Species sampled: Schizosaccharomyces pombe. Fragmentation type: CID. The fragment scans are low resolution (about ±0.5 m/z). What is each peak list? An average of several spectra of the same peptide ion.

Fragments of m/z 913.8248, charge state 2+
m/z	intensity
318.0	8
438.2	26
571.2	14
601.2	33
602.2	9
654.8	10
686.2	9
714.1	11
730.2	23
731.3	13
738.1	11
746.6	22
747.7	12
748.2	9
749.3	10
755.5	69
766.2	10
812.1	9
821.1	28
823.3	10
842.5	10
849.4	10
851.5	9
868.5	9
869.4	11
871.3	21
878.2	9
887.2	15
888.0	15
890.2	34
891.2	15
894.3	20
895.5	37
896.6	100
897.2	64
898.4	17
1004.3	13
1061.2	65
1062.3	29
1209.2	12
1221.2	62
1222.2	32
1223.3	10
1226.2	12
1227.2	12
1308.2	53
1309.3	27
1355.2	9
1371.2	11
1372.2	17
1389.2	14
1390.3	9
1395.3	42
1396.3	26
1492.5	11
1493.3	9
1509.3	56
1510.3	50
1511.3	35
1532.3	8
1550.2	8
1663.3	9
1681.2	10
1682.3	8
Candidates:
#1 WMNSSC(+57.02)GNC(+57.02)EYC(+57.02)MK - confident, 99%
Modifications: carbamidomethylation on C6, carbamidomethylation on C9 and carbamidomethylation on C12; Chemical formula: C72H107N21O25S5; Intensity explained: 60%; Bond coverage: 10 of 13
Assignments:
y3: 438.2
y4: 601.2
y5: 730.2
y6: 890.2
y7: 1004.3
y8: 1061.2
y9: 1221.2
y10: 1308.2
y10(2+): 654.8
y11: 1395.3
y12: 1509.3
y12(2+): 755.5
b2: 318.0
b6: 766.2
b7: 823.3
b10: 1226.2
b11: 1389.2
b6-18: 748.2
b10-17: 1209.2
b11-18: 1371.2
b11-17: 1372.2
b12-17: 1532.3
b13-17: 1663.3
a6: 738.1
y4 iso1: 602.2
y5 iso1: 731.3
y6 iso1: 891.2
y8 iso1: 1062.3
y9 iso1: 1222.2
b10 iso1: 1227.2
y10 iso1: 1309.3
b11 iso1: 1390.3
y11 iso1: 1396.3
y12 iso1: 1510.3